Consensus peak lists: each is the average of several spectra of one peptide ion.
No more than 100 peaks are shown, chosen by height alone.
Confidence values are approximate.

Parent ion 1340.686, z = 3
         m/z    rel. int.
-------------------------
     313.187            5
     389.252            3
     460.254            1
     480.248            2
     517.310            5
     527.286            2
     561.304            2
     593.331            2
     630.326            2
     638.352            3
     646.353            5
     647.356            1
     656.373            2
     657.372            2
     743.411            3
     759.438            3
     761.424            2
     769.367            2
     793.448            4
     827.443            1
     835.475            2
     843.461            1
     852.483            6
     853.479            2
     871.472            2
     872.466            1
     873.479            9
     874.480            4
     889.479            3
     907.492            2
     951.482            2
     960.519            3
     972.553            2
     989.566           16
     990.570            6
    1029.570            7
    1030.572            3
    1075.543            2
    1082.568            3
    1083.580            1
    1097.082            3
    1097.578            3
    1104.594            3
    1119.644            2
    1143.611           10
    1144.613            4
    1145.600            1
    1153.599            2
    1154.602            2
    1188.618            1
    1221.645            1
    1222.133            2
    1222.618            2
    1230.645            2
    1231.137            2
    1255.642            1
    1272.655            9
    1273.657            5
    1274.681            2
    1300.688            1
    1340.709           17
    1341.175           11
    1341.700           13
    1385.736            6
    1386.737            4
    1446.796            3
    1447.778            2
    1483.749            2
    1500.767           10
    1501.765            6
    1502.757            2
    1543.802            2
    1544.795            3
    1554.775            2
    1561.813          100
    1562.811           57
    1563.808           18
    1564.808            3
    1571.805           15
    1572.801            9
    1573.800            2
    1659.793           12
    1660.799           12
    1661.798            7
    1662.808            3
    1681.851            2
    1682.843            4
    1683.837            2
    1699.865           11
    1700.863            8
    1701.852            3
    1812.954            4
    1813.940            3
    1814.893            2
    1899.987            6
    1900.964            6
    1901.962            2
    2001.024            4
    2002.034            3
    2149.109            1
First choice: VALYGIDYLMKDKYAQFTSLQADLENGVNLEQTIR (very high)
PTMs: none
Intensity explained: 34%
Bond coverage: 17 of 34
Order not fixed by the main ion series: V1-K13, Y14-F17, T33-R35
Identified fragments: y(3) (389.252) | y(4) (517.310) | y(5) (646.353) | y(6) (759.438) | y(7) (873.479) | y(8) (972.553) | y(9) (1029.570) | y(10) (1143.611) | y(11) (1272.655) | y(12) (1385.736) | y(13) (1500.767) | y(14) (1571.805) | y(15) (1699.865) | y(16) (1812.954) | y(17) (1899.987) | y(18) (2001.024) | y(22)^2 (1255.642) | y(13)-NH3 (1483.749) | y(14)-NH3 (1554.775) | y(15)-H2O (1681.851) | y(15)-NH3 (1682.843) | internal LQA (313.187) | y(5) 13C (647.356) | y(7) 13C (874.480) | y(9) 13C (1030.572) | y(10) 13C (1144.613) | y(10) 13C2 (1145.600) | y(11) 13C (1273.657) | y(11) 13C2 (1274.681) | y(12) 13C (1386.737) | y(13) 13C (1501.765) | y(13) 13C2 (1502.757) | y(14) 13C (1572.801) | y(14) 13C2 (1573.800) | y(15)-NH3 13C (1683.837) | y(15) 13C (1700.863) | y(15) 13C2 (1701.852) | y(16) 13C (1813.940) | y(17) 13C (1900.964) | y(17) 13C2 (1901.962) | y(18) 13C (2002.034)

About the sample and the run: Sample species: Escherichia coli. Fragmented using HCD.